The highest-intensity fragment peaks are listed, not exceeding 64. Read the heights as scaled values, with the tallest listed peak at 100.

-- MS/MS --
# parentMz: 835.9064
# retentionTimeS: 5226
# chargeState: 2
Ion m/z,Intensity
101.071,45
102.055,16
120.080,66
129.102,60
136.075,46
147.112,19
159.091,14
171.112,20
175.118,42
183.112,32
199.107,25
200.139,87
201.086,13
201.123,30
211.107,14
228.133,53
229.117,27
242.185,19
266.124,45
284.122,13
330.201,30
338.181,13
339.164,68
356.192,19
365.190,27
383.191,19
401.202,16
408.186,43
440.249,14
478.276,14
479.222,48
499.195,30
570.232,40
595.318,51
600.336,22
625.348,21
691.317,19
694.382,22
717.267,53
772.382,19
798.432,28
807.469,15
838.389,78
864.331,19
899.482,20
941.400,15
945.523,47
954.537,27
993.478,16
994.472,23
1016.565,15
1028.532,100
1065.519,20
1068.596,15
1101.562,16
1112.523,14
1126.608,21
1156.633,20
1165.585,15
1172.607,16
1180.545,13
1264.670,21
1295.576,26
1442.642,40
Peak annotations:
mz,ion
330.201,y3 +PTL
595.318,y5 +HQ
694.382,y6 +V
807.469,y7 +I
954.537,y8 +F
1101.562,y9 +M[+15.9949]
1172.607,y10 +A
211.107,b2 +[-17.0265]-QV
339.164,b3 +Q
499.195,b4 +C[+57.0215]
570.232,b5 +A
717.267,b6 +M[+15.9949]
864.331,b7 +F
440.249,y4-H2O
183.112,a2
365.190,int. VHQ
478.276,int. IVHQ
101.071,Imm-Q
120.080,Imm-F
Putative peptide: [-17.0265]-QVQC[+57.0215]AM[+15.9949]FIVHQPTL
Conf.: almost certain, 99%
Alternative assignments: none found
Mods: cyclisation to pyroglutamate on the N-terminus, carbamidomethylation on C4 and oxidation on M6
Formula: C74H115N19O21S2
Backbone bonds with an ion: 9 of 13
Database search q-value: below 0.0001
Protein's organism: Marchantia polymorpha

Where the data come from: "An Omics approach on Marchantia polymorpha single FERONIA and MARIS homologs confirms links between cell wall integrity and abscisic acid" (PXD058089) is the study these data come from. In terms of species, the sample is from Marchantia polymorpha. Sample conditions: run type: fraction series; material: thallus with rhizoids; pooled conditions: Tak-1, Tak-2, Mpfer-1, Mpmri-1; extract: strong cation exchange fractionation; fraction: SCX fraction 8. The enzyme used for digestion was trypsin. The instrument in this experiment was Q Exactive Plus; ions were fragmented by HCD.